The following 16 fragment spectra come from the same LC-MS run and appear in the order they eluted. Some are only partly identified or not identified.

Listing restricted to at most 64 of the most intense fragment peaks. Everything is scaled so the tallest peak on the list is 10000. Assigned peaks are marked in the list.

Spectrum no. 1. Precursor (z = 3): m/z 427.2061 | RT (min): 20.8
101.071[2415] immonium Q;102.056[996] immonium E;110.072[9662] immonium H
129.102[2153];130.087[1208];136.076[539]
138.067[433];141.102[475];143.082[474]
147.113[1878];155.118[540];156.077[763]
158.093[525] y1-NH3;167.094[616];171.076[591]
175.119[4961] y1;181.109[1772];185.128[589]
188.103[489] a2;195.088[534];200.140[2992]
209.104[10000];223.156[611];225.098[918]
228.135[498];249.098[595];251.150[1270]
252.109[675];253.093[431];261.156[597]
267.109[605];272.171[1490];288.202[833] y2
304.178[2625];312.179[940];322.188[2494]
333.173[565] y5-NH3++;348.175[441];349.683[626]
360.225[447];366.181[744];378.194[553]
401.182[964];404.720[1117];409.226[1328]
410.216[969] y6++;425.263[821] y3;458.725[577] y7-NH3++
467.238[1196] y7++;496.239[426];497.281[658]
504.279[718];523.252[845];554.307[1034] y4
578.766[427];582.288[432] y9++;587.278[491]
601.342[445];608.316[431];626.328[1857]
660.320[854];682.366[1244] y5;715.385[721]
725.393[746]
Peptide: NTENHQEHLR with an M+2 precursor
Match confidence: 99%

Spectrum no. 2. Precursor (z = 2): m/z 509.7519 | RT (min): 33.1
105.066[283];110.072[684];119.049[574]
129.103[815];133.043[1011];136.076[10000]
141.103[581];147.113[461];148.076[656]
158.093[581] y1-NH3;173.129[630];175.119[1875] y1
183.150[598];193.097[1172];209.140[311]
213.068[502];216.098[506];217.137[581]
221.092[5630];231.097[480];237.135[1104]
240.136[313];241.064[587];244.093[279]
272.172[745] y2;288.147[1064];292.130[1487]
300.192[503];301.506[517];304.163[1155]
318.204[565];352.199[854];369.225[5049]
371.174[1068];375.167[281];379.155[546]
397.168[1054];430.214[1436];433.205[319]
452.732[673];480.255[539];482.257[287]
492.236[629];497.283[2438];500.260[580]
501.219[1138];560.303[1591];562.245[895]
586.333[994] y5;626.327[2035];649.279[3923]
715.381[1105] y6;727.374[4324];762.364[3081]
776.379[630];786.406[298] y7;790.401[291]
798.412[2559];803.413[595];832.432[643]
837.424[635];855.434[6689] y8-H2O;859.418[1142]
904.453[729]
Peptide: SGSAESLNPR with an M+1 precursor
Match confidence: 60%

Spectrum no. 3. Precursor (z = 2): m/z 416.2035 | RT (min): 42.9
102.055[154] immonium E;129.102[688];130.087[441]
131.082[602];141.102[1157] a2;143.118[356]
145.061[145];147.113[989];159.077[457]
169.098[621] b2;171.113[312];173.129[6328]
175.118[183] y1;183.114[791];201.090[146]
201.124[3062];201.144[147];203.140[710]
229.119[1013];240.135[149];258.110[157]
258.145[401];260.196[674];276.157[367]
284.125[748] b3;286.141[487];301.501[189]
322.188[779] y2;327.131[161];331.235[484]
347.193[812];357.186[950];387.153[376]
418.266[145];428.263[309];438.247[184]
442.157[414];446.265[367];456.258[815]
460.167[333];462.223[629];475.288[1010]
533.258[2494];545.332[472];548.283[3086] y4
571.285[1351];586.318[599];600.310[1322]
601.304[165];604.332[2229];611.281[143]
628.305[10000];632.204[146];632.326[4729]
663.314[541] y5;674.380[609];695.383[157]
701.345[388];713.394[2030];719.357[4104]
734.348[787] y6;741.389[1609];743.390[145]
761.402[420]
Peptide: PADPEFR
Match confidence: 50%

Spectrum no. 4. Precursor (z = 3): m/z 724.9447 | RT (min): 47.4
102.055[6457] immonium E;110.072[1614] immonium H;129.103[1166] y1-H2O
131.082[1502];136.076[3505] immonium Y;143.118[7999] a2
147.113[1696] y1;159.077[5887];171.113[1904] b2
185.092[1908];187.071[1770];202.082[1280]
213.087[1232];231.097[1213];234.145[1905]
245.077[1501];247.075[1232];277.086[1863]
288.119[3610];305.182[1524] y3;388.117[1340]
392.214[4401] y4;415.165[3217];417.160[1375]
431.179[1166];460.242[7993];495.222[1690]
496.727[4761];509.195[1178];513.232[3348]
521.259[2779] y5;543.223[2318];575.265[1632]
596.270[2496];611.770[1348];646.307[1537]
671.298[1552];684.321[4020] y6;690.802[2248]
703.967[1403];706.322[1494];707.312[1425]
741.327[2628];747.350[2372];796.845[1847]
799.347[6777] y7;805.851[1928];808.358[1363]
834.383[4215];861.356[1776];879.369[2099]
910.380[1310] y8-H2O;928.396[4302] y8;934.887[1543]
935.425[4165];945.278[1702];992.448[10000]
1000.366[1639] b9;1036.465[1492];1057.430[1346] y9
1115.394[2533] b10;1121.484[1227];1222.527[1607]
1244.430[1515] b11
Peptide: GLGEHEM(ox)DDDEEDYESSAK with an M+1 precursor
Match confidence: 99%

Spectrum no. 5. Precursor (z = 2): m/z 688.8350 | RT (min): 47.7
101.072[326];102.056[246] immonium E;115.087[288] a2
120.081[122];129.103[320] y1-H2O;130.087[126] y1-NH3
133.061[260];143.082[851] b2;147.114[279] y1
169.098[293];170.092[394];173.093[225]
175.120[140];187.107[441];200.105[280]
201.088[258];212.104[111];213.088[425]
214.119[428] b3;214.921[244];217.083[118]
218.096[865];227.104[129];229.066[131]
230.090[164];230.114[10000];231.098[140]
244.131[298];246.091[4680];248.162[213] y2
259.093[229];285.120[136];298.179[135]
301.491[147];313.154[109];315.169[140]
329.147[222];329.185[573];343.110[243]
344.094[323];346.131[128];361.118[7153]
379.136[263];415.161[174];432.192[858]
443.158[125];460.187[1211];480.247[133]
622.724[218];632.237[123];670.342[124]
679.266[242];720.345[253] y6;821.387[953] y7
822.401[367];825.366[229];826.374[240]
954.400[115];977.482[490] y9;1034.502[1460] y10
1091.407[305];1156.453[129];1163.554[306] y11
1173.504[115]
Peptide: AAAQ(deam)GGVTEEDVTK
Match confidence: 60%
Competing matches: AAAQGGVTEEDVTK with an M+1 precursor, 25%

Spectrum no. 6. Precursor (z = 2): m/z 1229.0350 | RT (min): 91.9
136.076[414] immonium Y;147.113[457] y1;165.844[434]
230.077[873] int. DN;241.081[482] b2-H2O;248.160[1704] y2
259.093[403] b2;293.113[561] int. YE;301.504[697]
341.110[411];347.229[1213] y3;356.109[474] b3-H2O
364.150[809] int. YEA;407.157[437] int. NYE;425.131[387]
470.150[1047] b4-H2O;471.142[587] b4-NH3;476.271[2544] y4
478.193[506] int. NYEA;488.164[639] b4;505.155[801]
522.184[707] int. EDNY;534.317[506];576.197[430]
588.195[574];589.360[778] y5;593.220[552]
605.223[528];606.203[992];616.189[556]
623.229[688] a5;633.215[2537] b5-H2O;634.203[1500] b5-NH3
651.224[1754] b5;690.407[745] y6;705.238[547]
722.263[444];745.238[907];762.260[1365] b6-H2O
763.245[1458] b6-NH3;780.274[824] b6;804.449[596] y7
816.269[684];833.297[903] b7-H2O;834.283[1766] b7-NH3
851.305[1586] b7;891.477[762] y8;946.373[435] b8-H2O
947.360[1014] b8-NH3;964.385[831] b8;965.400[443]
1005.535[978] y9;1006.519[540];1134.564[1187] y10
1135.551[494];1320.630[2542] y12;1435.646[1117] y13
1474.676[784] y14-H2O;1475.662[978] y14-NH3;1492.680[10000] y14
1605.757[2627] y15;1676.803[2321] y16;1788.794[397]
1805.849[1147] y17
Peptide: EEDNYEAIGDGEENSNTIEVTK with an M+1 precursor
Match confidence: 99%

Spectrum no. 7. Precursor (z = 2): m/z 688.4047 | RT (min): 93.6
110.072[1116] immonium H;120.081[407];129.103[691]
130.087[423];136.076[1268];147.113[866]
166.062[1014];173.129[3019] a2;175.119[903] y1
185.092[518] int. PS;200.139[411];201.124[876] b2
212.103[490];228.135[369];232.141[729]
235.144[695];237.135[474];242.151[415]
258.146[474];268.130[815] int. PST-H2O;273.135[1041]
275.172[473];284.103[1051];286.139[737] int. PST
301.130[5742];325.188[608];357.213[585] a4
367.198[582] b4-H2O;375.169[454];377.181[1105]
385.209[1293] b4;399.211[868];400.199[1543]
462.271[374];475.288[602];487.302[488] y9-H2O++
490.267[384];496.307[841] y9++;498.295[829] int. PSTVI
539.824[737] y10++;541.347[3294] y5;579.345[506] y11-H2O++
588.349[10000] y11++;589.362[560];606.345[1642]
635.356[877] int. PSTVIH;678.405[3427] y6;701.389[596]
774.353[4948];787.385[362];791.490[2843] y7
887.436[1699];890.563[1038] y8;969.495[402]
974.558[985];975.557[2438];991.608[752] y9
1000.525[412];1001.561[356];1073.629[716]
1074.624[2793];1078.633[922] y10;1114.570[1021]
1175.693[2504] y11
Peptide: SIPSTVIHPAVVR
Match confidence: 99%

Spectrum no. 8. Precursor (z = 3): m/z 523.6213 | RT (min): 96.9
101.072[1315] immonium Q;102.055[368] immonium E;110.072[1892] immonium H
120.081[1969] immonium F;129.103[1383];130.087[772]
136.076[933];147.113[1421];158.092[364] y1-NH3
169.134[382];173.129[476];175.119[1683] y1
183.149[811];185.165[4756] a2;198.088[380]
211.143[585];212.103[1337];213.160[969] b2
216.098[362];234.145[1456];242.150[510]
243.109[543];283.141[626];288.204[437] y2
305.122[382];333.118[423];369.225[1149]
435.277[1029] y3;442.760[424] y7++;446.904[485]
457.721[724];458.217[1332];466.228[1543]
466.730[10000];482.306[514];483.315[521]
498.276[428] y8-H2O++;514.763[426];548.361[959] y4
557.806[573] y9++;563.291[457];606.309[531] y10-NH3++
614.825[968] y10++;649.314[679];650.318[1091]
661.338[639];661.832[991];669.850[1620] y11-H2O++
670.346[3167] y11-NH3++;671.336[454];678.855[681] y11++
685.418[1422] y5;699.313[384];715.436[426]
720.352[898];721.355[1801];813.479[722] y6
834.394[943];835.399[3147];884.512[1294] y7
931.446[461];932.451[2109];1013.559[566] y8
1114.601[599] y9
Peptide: VIQNTEAQHLFIR
Match confidence: 99%

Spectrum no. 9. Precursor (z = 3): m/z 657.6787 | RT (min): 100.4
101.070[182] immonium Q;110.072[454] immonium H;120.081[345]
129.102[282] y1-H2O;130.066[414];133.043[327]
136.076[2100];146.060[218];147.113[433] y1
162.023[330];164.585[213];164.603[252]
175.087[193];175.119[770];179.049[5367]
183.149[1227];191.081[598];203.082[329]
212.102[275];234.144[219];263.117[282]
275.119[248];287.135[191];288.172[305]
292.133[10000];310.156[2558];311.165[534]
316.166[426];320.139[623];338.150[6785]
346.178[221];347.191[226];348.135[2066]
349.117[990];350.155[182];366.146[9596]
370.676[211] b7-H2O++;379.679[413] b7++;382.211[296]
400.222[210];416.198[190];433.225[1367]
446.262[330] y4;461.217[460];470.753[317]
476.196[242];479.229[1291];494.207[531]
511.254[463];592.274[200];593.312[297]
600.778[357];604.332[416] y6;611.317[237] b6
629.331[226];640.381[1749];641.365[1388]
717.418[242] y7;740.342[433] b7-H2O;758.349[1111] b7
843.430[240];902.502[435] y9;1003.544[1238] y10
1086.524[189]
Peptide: ALHTSTM(ox)PITGQLSAAVEK
Match confidence: 90%

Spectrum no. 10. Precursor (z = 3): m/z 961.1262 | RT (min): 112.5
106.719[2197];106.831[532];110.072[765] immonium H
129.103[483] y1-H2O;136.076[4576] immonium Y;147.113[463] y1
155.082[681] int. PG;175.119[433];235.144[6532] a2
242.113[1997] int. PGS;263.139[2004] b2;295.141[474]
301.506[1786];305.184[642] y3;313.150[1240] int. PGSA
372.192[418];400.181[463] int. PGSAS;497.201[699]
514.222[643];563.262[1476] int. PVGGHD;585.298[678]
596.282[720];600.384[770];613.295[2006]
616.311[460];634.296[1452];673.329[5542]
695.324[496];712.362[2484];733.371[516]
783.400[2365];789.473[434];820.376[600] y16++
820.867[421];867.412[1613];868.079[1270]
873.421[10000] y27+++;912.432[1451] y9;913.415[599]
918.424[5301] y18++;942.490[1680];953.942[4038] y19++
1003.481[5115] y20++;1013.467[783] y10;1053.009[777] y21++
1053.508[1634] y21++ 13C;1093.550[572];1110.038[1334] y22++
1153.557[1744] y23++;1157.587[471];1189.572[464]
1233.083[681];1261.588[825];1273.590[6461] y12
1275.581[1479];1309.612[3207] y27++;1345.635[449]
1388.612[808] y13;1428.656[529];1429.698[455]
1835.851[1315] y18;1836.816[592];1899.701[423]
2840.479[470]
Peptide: YVPGSASNVVAPVGGHDPYTGMGAYQSAK with an M+1 precursor
Match confidence: 99%

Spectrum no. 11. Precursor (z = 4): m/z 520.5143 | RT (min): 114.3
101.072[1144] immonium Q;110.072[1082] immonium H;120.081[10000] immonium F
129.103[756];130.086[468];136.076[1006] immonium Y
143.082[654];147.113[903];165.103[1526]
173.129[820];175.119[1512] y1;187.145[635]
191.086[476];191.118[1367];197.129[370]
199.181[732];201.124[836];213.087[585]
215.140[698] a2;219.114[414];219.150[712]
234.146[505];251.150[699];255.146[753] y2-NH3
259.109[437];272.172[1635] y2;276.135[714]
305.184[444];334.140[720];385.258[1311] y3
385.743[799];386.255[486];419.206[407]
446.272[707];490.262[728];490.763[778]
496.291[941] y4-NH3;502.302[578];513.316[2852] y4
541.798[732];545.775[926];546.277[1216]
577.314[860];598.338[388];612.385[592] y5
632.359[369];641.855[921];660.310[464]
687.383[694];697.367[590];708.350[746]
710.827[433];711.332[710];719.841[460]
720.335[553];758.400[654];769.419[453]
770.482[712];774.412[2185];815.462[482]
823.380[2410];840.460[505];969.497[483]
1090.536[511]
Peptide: ELEHYGKPDSYFVQLPR with an M+1 precursor
Match confidence: 90%

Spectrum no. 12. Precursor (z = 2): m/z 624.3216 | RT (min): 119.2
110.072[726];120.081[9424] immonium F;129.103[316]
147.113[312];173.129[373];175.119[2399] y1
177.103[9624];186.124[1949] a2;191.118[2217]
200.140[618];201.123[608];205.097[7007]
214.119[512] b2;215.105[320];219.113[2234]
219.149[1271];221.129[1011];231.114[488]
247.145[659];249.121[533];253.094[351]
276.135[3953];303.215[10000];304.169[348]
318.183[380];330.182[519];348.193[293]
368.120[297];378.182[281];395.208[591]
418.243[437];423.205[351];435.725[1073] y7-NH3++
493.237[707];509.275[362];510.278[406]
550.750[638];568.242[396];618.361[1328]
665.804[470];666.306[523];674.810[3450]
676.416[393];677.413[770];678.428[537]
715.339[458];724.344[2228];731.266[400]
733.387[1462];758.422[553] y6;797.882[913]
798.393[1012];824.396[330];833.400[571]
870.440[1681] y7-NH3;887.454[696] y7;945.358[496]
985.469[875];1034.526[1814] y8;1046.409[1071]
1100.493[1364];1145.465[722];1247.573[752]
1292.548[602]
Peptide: NVFENALE(cam)VR
Match confidence: 35%

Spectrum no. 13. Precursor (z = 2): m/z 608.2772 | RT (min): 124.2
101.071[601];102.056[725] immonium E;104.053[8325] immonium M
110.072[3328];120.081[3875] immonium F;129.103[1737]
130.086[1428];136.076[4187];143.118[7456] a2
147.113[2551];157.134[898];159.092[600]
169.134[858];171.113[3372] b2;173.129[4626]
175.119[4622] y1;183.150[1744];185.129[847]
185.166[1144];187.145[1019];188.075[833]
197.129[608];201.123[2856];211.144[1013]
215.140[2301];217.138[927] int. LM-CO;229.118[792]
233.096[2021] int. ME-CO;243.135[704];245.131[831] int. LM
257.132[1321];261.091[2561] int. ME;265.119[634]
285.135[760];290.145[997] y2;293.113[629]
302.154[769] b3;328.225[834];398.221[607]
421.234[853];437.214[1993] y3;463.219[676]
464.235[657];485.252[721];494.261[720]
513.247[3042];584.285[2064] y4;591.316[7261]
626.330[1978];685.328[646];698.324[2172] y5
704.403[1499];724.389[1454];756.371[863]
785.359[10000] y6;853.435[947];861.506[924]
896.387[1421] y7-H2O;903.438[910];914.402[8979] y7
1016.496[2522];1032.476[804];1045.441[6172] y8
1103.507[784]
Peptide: GLMESNFFDR
Match confidence: 99%

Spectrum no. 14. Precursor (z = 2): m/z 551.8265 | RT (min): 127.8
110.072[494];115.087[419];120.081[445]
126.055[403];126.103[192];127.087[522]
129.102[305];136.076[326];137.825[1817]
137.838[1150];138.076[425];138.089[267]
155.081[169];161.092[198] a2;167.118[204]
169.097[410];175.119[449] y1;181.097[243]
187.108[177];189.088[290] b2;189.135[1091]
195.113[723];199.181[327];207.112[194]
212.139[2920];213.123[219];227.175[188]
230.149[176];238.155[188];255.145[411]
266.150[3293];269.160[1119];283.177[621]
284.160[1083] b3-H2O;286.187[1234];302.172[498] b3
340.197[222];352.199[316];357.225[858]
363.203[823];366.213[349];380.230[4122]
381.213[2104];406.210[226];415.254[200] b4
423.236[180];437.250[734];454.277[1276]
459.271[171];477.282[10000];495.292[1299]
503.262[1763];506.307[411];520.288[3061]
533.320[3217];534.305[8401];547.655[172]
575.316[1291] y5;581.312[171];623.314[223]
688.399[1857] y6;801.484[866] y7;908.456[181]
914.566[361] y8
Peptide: TSLIIGELTR
Match confidence: 80%

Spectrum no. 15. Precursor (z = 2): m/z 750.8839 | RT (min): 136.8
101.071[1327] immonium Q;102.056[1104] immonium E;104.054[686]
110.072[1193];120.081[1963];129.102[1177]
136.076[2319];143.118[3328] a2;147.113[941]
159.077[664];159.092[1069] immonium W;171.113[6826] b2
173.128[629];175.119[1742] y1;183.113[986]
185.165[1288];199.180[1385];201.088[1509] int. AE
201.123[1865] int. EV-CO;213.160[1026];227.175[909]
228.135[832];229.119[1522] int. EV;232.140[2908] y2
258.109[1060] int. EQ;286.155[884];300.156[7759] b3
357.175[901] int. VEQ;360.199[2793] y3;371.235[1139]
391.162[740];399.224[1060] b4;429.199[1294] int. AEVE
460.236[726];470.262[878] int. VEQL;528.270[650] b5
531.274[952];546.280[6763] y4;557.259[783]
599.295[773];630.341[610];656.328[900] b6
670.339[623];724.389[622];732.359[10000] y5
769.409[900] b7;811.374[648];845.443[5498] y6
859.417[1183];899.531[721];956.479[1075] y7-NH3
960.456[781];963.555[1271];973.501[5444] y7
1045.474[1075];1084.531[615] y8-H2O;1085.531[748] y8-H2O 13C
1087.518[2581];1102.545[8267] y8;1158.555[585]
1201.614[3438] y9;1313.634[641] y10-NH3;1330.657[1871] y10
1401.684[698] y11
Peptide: VAEVEQLWWQGR
Match confidence: 99%

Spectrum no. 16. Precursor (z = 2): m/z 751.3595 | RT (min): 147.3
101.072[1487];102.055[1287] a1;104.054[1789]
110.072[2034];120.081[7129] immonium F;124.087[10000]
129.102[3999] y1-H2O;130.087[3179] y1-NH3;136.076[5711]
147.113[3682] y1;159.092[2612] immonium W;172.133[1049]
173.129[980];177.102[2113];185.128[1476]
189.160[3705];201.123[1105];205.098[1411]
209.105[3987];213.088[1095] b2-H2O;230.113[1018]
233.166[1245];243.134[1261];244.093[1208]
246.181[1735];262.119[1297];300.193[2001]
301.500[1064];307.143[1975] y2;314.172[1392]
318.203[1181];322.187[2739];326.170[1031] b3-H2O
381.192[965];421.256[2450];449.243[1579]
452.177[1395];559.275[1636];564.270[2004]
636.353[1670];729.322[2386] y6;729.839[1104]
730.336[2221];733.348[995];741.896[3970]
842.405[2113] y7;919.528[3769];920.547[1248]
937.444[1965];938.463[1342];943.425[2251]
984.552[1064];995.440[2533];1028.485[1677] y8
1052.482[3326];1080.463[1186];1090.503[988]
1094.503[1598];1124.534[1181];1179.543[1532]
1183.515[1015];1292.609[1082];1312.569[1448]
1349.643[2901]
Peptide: ETIEWLSTSFC(cam)K with an M+1 precursor
Match confidence: 85%

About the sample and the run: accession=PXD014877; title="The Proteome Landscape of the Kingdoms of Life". Experimental condition: organism: Gallus gallus; fraction: high-pH fraction 7. Enzyme: trypsin. Peptides were fragmented with HCD and the spectra were recorded on Q Exactive.